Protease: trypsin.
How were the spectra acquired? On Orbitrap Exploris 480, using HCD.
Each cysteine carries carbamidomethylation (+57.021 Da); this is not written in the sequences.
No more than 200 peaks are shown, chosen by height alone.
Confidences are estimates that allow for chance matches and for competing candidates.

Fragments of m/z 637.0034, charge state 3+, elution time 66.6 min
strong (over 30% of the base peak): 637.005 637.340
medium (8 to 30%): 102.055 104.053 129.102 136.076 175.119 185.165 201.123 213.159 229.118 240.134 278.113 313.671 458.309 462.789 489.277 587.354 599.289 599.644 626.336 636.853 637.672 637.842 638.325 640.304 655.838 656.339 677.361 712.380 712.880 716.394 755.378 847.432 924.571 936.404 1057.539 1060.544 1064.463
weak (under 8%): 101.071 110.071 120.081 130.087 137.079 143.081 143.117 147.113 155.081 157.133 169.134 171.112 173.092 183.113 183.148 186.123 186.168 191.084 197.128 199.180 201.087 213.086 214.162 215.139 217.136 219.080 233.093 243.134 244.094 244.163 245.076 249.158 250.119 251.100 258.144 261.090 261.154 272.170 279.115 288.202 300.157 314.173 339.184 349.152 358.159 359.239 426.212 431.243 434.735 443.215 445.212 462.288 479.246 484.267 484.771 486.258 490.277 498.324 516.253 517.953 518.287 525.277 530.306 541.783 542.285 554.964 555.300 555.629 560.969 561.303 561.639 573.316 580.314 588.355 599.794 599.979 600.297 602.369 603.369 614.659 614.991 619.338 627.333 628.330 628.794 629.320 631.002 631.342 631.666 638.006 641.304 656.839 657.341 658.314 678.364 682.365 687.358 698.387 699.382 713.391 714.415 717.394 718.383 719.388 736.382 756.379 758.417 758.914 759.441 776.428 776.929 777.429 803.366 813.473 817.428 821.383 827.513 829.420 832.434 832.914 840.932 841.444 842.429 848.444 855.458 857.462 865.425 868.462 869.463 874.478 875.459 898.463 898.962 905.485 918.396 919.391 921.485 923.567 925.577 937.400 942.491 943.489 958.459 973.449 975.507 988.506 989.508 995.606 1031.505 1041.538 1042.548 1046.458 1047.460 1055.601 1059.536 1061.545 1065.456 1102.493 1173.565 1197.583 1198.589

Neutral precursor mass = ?
1907.988 Da, where the mass equals 3 times (m/z − 1.00728).

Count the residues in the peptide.
The peptide has 16 residues.

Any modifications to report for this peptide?
The answer is no.

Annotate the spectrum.
y1 +R = 175.119, y4 +GKE = 489.277, y5 +H = 626.336, y5++ = 313.671, y6 +E = 755.378, y7 +L = 868.462, y7++ = 434.735, y8++ +V = 484.267, y9++ +D = 541.783, y10 +D = 1197.583, y11++ +I = 655.838, y12++ +I = 712.380, y13++ +K = 776.428, y13+++ = 517.953, y14+++ +E = 560.969, y15++ +D = 898.463, b2 +LD = 229.118, b3 +E = 358.159, b4 +K = 486.258, b9 = 1041.538, y14-NH3++ = 832.434, a2 = 201.123, parent-H2O+++ = 631.002, parent+++ = 637.005, internal-IDDV = 443.215, immonium E = 102.055, immonium H = 110.071, y5++ M+1 = 314.173, y8++ M+1 = 484.771, y4 M+1 = 490.277, y13+++ M+1 = 518.287, y9++ M+1 = 542.285, y14+++ M+1 = 561.303, y14+++ M+2 = 561.639, parent-H2O+++ M+1 = 631.342, parent+++ M+1 = 637.340, parent+++ M+2 = 637.672, parent+++ M+3 = 638.006, y11++ M+1 = 656.339, y11++ M+2 = 656.839, y11++ M+3 = 657.341, y12++ M+1 = 712.880, y6 M+1 = 756.379, y13++ M+1 = 776.929, y13++ M+2 = 777.429, y7 M+1 = 869.463, y15++ M+1 = 898.962, b9 M+1 = 1042.548, y10 M+1 = 1198.589

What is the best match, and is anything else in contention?
1. LDEKIIDDVLEHGKER | 0.99
Probably mixed in: ETGRVDYDQMEEVALR/3 at m/z 637.63, with y2 = 288.202, y3 = 359.239, y4 = 458.309, y5 = 587.354, b6 = 658.314, y6 = 716.394, b7 = 821.383, y7 = 847.432, b8 = 936.404, b9 = 1064.463